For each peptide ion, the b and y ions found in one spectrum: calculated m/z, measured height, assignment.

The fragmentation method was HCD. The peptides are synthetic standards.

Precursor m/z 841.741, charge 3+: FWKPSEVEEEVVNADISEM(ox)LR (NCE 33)
175.1190 28 y1
288.2030 13 y2
334.1550 61 b2
435.2384 11 y3
437.7265 6 b7^2
462.2500 14 b3
502.2478 20 b8^2
564.2810 23 y4
566.7691 38 b9^2
582.2899 5 y10^2
631.2904 38 b10^2
651.3130 100 y5
680.8246 8 b11^2
764.3971 58 y6
775.3774 11 b6
874.4457 24 b7
879.4241 92 y7
880.4123 30 b15^2
950.4612 58 y8
1003.4883 29 b8
1031.4858 7 y18^2
1064.5040 93 y9
1132.5310 29 b9
1163.5725 40 y10
1261.5735 62 b10
1360.6420 26 b11

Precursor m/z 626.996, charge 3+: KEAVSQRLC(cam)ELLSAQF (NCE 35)
166.0863 96 y1
258.1448 9 b2
294.1448 10 y2
329.1819 6 b3
428.2504 7 b4
452.2140 2 y4
456.7667 4 b8^2
515.2824 3 b5
536.7820 14 b9^2
601.3033 92 b10^2
657.8453 100 b11^2
714.3874 44 b12^2
757.9034 27 b13^2
793.4219 13 b14^2
799.4421 4 b7
857.4512 5 b15^2
912.5261 3 b8
1072.5568 4 b9
1201.5994 7 b10
1314.6835 4 b11

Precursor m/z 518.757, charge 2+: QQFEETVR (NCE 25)
175.1190 16 y1
257.1244 18 b2
274.1874 13 y2
375.2350 46 y3
390.6980 35 y6^2
404.1928 2 b3
454.7273 1 y7^2
504.2776 61 y4
633.3203 61 y5
780.3887 100 y6
908.4472 4 y7

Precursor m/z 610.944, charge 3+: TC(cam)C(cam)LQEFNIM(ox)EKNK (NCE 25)
147.1128 1 y1
261.1557 3 y2
262.0856 26 b2
389.2507 2 y3
389.7100 2 y6^2
422.1162 6 b3
446.7315 1 y7^2
518.2933 1 y4
520.2657 6 y8^2
535.2003 3 b4
584.7870 6 y9^2
648.8163 12 y10^2
663.2589 2 b5
665.3287 5 y5
705.3583 20 y11^2
778.4128 3 y6
785.3736 100 y12^2
792.3015 5 b6
865.3890 13 y13^2
892.4557 5 y7
939.3699 1 b7
1039.5240 3 y8
1053.4128 1 b8
1168.5667 2 y9
1296.6252 1 y10

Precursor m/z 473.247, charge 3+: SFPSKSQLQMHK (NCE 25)
147.1128 3 y1
235.1077 9 b2
284.1717 1 y2
415.2122 1 y3
436.2263 1 y7^2
438.2347 1 b8^2
500.2738 3 y8^2
543.2708 1 y4
543.7899 5 y9^2
567.7842 1 b10^2
592.3162 100 y10^2
634.3195 1 b6
656.3549 1 y5
762.3781 1 b7
784.4134 1 y6
871.4454 3 y7
999.5404 1 y8
1086.5724 1 y9

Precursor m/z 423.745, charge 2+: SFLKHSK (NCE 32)
147.1128 61 y1
234.1448 45 y2
235.1077 58 b2
306.6950 15 y5^2
371.2037 84 y3
380.2292 37 y6^2
499.2987 53 y4
612.3828 100 y5
700.3777 8 b6

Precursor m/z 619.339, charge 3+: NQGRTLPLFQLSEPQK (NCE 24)
147.1128 13 y1
243.1088 10 b2
335.6852 10 b6^2
351.1951 6 y6^2
372.2242 39 y3
384.2116 44 b7^2
415.2243 14 y7^2
440.7536 34 b8^2
456.2314 2 b4
488.7585 33 y8^2
501.2667 15 y4
514.2878 52 b9^2
557.2791 3 b5
578.3171 88 b10^2
588.2988 100 y5
593.8270 40 y10^2
634.8591 34 b11^2
670.3631 58 b6
678.3751 7 b12^2
701.3828 94 y6
742.8964 5 b13^2
791.4229 2 b14^2
807.4541 38 y14^2
829.4414 60 y7
855.4521 5 b15^2
871.4834 2 y15^2
880.4999 73 b8
976.5098 35 y8
1027.5684 30 b9
1089.5939 5 y9
1155.6270 10 b10
1186.6466 10 y10

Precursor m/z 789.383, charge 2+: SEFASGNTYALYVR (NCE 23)
175.1190 13 y1
217.0819 52 b2
274.1874 19 y2
364.1503 67 b3
435.1874 31 b4
437.2507 40 y3
522.2195 14 b5
550.3348 18 y4
572.2933 3 y10^2
579.2409 4 b6
607.8118 5 y11^2
621.3719 27 y5
681.3461 42 y12^2
693.2839 4 b7
745.8674 1 y13^2
784.4352 30 y6
794.3315 6 b8
885.4828 24 y7
957.3948 3 b9
999.5258 22 y8
1028.4320 4 b10
1056.5472 63 y9
1141.5160 6 b11
1143.5793 100 y10
1214.6165 48 y11
1304.5793 3 b12
1361.6848 14 y12
1403.6478 2 b13

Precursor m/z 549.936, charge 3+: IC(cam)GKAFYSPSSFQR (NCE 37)
175.1190 25 y1
274.1220 15 b2
303.1775 10 y2
331.1435 3 b3
339.1756 1 b6^2
361.1850 23 y6^2
404.7010 1 y7^2
450.2459 12 y3
459.2384 2 b4
530.2755 6 b5
537.2780 39 y4
595.2855 1 y10^2
624.3100 79 y5
659.3329 2 y11^2
677.3439 5 b6
687.8437 1 y12^2
721.3628 100 y6
767.8590 1 y13^2
808.3948 34 y7
840.4073 2 b7
927.4393 2 b8
971.4581 19 y8
1118.5265 14 y9
1189.5636 14 y10

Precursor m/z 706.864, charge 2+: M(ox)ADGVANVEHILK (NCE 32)
147.1128 18 y1
219.0798 65 b2
260.1969 21 y2
334.1067 32 b3
373.2809 12 y3
391.1282 35 b4
426.7505 1 y7^2
462.2691 3 y8^2
490.1966 16 b5
510.3398 30 y4
511.8033 1 y9^2
520.7269 9 b10^2
540.3140 5 y10^2
561.2337 5 b6
577.2690 2 b11^2
597.8275 7 y11^2
633.3461 3 y12^2
639.3824 22 y5
738.4509 15 y6
774.3451 3 b8
852.4938 33 y7
903.3876 3 b9
923.5309 100 y8
1022.5993 13 y9
1040.4465 5 b10
1079.6207 36 y10
1153.5306 4 b11
1194.6477 35 y11
1265.6848 8 y12